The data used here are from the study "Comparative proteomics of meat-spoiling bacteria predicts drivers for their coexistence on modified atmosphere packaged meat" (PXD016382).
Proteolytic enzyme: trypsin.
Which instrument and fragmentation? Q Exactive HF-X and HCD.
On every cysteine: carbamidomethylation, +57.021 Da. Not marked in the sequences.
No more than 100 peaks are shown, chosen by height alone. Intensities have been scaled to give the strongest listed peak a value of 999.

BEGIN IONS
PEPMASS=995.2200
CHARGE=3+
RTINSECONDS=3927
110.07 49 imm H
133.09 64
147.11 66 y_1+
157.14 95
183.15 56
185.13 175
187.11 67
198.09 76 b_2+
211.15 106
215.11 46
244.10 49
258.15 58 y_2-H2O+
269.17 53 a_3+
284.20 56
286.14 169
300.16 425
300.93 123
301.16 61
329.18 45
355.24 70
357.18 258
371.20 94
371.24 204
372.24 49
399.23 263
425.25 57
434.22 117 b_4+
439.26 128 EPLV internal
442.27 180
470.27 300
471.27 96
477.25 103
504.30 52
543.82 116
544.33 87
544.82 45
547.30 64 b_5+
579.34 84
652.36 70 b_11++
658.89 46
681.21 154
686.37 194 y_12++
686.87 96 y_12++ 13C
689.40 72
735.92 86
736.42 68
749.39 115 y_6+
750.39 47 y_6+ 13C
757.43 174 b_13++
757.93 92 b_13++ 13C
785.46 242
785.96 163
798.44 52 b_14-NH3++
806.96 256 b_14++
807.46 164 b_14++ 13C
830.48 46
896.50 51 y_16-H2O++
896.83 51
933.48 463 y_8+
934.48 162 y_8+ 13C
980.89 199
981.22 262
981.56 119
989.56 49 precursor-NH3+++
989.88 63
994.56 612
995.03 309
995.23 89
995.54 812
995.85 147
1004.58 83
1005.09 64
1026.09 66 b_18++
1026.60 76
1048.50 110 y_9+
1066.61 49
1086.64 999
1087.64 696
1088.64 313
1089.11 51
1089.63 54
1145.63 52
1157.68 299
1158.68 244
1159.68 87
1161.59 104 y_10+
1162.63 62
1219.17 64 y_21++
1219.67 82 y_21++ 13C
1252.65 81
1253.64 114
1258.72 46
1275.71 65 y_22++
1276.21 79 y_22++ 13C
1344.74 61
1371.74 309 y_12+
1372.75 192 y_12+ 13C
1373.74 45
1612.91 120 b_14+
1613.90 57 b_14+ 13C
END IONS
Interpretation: [Carbamyl]-GPVHLNFPLREPLVPILDPSPFTQEK
Confidence in the match: 60%
Also possible: none found